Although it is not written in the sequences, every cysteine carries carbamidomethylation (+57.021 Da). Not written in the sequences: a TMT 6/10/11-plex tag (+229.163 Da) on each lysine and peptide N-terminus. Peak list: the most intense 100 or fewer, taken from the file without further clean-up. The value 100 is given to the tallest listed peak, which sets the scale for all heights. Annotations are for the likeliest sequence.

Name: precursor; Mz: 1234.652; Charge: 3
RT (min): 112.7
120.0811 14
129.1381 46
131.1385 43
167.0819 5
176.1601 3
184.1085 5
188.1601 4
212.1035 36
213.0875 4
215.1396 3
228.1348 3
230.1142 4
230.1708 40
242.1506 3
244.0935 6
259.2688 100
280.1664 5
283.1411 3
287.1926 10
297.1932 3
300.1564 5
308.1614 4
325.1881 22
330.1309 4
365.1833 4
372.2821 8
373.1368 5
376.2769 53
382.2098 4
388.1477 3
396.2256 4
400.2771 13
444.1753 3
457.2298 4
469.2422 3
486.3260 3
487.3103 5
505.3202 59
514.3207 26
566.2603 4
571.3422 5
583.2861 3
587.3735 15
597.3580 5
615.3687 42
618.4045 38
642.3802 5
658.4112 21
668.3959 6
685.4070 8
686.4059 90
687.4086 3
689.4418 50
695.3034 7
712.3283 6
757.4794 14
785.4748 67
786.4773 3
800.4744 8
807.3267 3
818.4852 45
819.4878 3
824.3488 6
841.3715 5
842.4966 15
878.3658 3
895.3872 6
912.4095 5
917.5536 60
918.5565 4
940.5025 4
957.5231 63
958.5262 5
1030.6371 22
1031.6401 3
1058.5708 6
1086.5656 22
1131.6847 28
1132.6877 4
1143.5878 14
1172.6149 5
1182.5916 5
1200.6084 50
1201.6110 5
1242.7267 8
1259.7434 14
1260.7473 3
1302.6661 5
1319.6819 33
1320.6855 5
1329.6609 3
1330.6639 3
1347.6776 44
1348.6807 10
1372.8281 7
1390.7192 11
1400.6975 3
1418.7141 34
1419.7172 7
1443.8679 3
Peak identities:
  376.2769 y1
  505.3202 y2
  618.4045 y3
  689.4418 y4
  818.4852 y5
  917.5536 y6
  1030.6371 y7
  1131.6847 y8
  1259.7434 y9
  1372.8281 y10
  1443.8679 y11
  287.1926 b1
  400.2771 b2
  514.3207 b3
  615.3687 b4
  686.4059 b5
  785.4748 b6
  842.4966 b7
  957.5231 b8
  1086.5656 b9
  1143.5878 b10
  1200.6084 b11
  1347.6776 b12
  1418.7141 b13
  487.3103 y2-H2O
  800.4744 y5-H2O
  1242.7267 y9-NH3
  597.3580 b4-H2O
  668.3959 b5-H2O
  940.5025 b8-NH3
  1182.5916 b11-H2O
  1329.6609 b12-H2O
  1400.6975 b13-H2O
  372.2821 a2
  486.3260 a3
  587.3735 a4
  658.4112 a5
  757.4794 a6
  1058.5708 a9
  1172.6149 a11
  1319.6819 a12
  1390.7192 a13
  184.1085 int. PN-CO
  212.1035 int. PN
  215.1396 int. TI
  228.1348 int. LN
  230.1142 int. QT
  242.1506 int. LQ
  244.0935 int. NE
  283.1411 int. APN
  300.1564 int. VEA
  325.1881 int. PNL
  330.1309 int. EEA
  373.1368 int. NEE
  382.2098 int. PNLG
  388.1477 int. GSNE
  396.2256 int. APNL
  444.1753 int. NEEA
  469.2422 int. PNLGS
  583.2861 int. PNLGSN
  120.0811 F immonium
  230.1708 intact tag
  129.1381 reporter ion
  131.1385 reporter ion
  687.4086 b5 M+1
  786.4773 b6 M+1
  819.4878 y5 M+1
  918.5565 y6 M+1
  958.5262 b8 M+1
  1031.6401 y7 M+1
  1132.6877 y8 M+1
  1201.6110 b11 M+1
  1260.7473 y9 M+1
  1320.6855 a12 M+1
  1330.6639 b12-H2O M+1
  1348.6807 b12 M+1
  1419.7172 b13 M+1
Best hit: GLNTAVGDEGGFAPNLGSNEEALQTIVEAIEK [0.99]
Modified residues: only the fixed ones
Elemental formula: C155[13C]8H263N39[15N]2O56
Monoisotopic mass: 3700.9201 Da
Intensity explained: 87%
Bonds covered: 24 of 31
Protein match: Enolase (eno, P37869)
Residues: 197-228
Residues the ladder does not order: P14-E21

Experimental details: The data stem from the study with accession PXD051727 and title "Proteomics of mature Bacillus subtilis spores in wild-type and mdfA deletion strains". organism=Bacillus subtilis PY79. Experimental condition: strain: PY79; material: mature spores; extract: high pH reversed-phase peptide fraction; fraction: 4. The protein sample was treated with trypsin for digestion. Run on Orbitrap Fusion.